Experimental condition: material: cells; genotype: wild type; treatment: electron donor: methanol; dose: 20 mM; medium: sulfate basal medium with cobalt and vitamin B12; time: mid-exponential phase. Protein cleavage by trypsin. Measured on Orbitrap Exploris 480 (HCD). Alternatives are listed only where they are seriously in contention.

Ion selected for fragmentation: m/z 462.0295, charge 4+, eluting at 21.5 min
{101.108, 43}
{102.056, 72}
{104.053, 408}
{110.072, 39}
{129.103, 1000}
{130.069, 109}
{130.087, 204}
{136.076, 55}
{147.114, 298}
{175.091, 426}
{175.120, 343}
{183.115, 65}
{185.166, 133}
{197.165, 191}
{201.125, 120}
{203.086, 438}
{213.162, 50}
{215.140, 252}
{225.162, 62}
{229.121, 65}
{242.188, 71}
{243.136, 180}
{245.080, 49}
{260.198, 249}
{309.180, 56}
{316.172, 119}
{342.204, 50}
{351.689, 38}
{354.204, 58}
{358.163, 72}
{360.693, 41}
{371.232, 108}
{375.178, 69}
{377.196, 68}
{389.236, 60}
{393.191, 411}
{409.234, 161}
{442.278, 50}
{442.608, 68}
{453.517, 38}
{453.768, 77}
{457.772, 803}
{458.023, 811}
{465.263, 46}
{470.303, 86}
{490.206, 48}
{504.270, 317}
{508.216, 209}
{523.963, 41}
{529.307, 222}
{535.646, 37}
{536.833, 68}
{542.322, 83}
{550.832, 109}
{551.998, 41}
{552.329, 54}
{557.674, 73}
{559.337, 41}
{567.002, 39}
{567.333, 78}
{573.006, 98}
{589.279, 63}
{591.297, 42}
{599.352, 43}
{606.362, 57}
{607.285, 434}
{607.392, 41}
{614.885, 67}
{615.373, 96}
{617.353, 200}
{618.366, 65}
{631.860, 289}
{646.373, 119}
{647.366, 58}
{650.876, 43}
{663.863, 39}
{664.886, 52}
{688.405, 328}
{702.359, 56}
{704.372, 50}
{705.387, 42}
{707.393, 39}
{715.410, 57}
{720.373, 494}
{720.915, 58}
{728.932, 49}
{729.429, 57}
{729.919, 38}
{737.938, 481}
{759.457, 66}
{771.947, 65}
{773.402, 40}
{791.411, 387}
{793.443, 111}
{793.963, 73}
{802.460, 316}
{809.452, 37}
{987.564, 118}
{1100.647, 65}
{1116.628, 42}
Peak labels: y1 147.114, y2 260.198, y3 389.236, y4 504.270, y5 617.353, y5(2+) 309.180, y10(2+) 631.860, y11(2+) 688.405, y12(2+) 737.938, y13(2+) 802.460, y14(3+) 573.006, b2 242.188, b3 371.232, b4 470.303, b9 1100.647, b9(2+) 550.832, b10(2+) 614.885, b12(2+) 728.932, b13(3+) 529.307, b14(3+) 567.002, y1-H2O 129.103, y1-NH3 130.087, y5-H2O 599.352, y8-H2O 987.564, y12-NH3(2+) 729.429, b2-NH3 225.162, b3-NH3 354.204, b9-NH3(2+) 542.322, b10-NH3(2+) 606.362, a1 101.108, prec-NH3(4+) 457.772, internal IEV 342.204, internal LDE 358.163, E immonium 102.056, Y immonium 136.076, prec-NH3(4+) isotope 458.023, b14(3+) isotope 567.333
Candidates, best first: {"KIEVITRPYKLDEIK": 0.99}
Formula: C85H145N21O24
Monoisotopic mass: 1844.0771 Da
Share of listed intensity explained: 49%
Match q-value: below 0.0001
Residues whose order the peaks leave open: T6-Y9